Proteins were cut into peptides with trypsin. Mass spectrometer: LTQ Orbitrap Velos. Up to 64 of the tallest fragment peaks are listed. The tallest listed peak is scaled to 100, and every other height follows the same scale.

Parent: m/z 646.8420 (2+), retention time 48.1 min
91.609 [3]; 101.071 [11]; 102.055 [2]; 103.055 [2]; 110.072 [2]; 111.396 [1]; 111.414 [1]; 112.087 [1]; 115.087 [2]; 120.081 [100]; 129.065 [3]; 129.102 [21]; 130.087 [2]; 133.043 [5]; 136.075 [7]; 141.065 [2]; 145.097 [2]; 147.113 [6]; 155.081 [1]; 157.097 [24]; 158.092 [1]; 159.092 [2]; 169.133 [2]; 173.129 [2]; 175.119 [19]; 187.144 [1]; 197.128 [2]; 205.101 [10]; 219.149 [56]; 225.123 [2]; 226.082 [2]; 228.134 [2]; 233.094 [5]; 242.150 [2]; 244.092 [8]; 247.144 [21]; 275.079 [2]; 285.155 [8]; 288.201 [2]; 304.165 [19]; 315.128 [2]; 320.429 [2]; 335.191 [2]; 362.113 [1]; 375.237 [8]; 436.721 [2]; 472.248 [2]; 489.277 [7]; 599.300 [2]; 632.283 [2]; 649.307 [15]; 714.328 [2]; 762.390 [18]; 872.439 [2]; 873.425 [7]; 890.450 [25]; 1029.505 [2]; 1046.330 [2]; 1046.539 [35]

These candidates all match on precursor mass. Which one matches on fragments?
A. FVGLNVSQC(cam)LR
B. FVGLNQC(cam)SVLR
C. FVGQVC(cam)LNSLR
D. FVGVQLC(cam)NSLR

The answer is FVGVQLC(cam)NSLR, option D. Ion types: b and y; matched: 6 for A, 6 for B, 8 for C and 10 for D.

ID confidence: 99%
Fragment annotation: y1 175.119; y2 288.201; y3 375.237; y4 489.277; y5 649.307; y6 762.390; y7 890.450; y9 1046.539; b2 247.144; b3 304.165; y1-NH3 158.092; y4-NH3 472.248; y5-NH3 632.283; y7-H2O 872.439; y7-NH3 873.425; y7-H2O^2 436.721; y9-NH3 1029.505; a2 219.149; internal-VG-CO 129.102; internal-VG 157.097; internal-VQ 228.134; internal-QL 242.150; internal-C(cam)N 275.079; internal-GVQ 285.155; internal-C(cam)NS 362.113; imm(Q) 101.071; imm(R-NH3) 112.087; imm(F) 120.081; imm(C(cam)) 133.043